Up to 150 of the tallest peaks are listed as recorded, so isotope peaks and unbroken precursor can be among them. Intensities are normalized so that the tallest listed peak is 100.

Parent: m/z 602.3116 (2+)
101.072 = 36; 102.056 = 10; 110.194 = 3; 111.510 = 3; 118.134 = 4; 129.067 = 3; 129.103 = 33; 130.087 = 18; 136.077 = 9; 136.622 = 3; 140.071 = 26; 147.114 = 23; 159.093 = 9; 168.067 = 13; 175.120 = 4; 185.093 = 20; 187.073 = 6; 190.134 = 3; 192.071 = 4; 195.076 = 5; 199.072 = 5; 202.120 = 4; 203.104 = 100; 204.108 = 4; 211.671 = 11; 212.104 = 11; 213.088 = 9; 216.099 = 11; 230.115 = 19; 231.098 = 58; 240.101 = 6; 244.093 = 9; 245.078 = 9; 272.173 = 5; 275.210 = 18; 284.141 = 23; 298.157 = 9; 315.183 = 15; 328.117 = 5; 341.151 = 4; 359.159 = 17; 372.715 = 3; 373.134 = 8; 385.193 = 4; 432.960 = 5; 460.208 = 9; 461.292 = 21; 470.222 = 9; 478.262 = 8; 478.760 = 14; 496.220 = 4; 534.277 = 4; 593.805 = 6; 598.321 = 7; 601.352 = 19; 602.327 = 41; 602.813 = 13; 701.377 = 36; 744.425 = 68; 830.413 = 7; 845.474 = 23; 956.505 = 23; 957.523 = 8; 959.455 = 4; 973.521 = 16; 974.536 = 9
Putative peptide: TEQTPWWKK [99%]
Formula: C57H82N14O15
Calculated monoisotopic mass: 1202.6084 Da
Precursor mass error: +0.2 ppm
Protein: Trehalose-6-phosphate hydrolase (treA, P39795)
Protein positions: 3-11
Protein's organism: Bacillus subtilis
Stretches of unproven order: T1-E2, P5-W6
Fragment matches:
101.072  imm. Q
102.056  imm. E
129.103  y1-H2O
130.087  y1-NH3
147.114  y1
159.093  imm. W
202.120  int(QT-CO)
203.104  a2
204.108  a2+i
212.104  int(QT-H2O)
213.088  b2-H2O
230.115  int(QT)
231.098  b2
275.210  y2
284.141  int(PW)
315.183  int(WK)
341.151  b3-H2O
359.159  b3
372.715  y5^2
460.208  b4
461.292  y3
470.222  int(PWW)
478.262  y7-H2O^2
478.760  y7-NH3^2
593.805  precursor-NH3^2
598.321  int(PWWK)
744.425  y5
845.474  y6
956.505  y7-NH3

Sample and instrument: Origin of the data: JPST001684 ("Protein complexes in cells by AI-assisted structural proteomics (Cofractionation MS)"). In terms of species, the sample is from Bacillus subtilis subsp. subtilis str. 168. The peptides come from proteins digested with trypsin. Mass spectrometer: Q Exactive.